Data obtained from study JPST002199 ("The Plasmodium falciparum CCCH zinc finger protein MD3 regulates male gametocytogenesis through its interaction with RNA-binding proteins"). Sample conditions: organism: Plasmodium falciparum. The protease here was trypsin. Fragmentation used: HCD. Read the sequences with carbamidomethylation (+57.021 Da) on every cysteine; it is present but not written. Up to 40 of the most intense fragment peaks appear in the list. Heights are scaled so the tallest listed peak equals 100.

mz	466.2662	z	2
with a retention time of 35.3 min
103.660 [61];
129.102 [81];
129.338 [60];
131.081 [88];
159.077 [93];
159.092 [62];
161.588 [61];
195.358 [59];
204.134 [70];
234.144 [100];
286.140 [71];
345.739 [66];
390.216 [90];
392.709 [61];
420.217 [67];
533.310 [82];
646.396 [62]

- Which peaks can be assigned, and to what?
  234.144: y2
420.217: y3
533.310: y4
646.396: y5
286.140: b3
129.102: y1-H2O
159.092: immonium W

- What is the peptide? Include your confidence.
  GDLLIWSK, 0.99

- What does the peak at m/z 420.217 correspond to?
  Peak m/z 420.217 -> y3: the last 3 residues (WSK), charge 1+.

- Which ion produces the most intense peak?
  The m/z 234.144 peak is y2, meaning the last 2 residues (SK), charge 1+.